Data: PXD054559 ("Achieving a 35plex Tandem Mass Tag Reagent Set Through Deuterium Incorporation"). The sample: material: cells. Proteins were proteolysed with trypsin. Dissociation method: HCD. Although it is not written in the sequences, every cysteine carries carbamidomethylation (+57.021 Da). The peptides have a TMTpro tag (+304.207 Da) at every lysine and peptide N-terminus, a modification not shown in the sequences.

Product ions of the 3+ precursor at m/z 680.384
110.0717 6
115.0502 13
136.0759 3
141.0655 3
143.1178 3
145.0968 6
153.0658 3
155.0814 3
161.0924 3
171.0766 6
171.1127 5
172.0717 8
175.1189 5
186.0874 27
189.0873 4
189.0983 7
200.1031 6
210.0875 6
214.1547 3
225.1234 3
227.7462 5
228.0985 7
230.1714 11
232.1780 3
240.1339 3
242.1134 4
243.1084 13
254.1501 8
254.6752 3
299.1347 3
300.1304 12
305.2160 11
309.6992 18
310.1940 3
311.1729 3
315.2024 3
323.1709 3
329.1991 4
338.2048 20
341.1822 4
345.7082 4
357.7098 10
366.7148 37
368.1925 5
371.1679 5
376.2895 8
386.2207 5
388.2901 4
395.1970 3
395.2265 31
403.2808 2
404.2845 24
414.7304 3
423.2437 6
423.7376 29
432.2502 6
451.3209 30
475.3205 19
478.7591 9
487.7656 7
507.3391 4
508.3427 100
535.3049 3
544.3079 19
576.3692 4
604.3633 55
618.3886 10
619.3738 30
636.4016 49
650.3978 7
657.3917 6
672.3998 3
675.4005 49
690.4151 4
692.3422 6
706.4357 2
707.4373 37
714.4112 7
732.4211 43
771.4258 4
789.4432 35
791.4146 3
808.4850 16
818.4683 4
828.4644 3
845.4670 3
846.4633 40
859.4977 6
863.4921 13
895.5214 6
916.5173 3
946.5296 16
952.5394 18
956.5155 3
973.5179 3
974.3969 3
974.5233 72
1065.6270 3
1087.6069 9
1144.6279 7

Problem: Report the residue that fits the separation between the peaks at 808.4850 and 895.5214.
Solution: They sit 87.0364 apart, and that matches serine (S) (residue mass 87.0320).

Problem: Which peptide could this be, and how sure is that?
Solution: {"VAEAGGGQLGSTAQGK": "99%"}

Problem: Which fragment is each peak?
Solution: 115.0502 = GG internal, 143.1178 = LG-CO internal, 161.0924 = ST-CO internal, 171.0766 = ST-H2O internal, 171.1127 = LG internal, 172.0717 = GGG internal, 186.0874 = GQ internal, 189.0873 = ST internal, 200.1031 = AQ internal, 243.1084 = GGQ internal, 254.6752 = y2^2+, 300.1304 = GGGQ internal, 305.2160 = cleaved tag, 310.1940 = y3-NH3^2+, 345.7082 = y4-NH3^2+, 376.2895 = a1, 404.2845 = b1, 451.3209 = y1, 475.3205 = b2, 508.3427 = y2, 576.3692 = a3, 604.3633 = b3, 618.3886 = y3-H2O, 619.3738 = y3-NH3, 636.4016 = y3, 657.3917 = b4-H2O, 675.4005 = b4, 690.4151 = y4-NH3, 707.4373 = y4, 714.4112 = b5-H2O, 732.4211 = b5, 771.4258 = b6-H2O, 789.4432 = b6, 808.4850 = y5, 818.4683 = a7, 846.4633 = b7, 895.5214 = y6, 946.5296 = a8, 952.5394 = y7, 956.5155 = b8-H2O, 974.5233 = b8, 1065.6270 = y8, 1087.6069 = b9, 1144.6279 = b10

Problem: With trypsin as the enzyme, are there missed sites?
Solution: None present.

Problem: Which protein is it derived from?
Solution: MyoD family inhibitor domain-containing protein (MDFIC, Q9P1T7), residues 18 to 33.

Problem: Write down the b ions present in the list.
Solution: b1, b2, b3, b4, b5, b6, b7, b8, b9 and b10.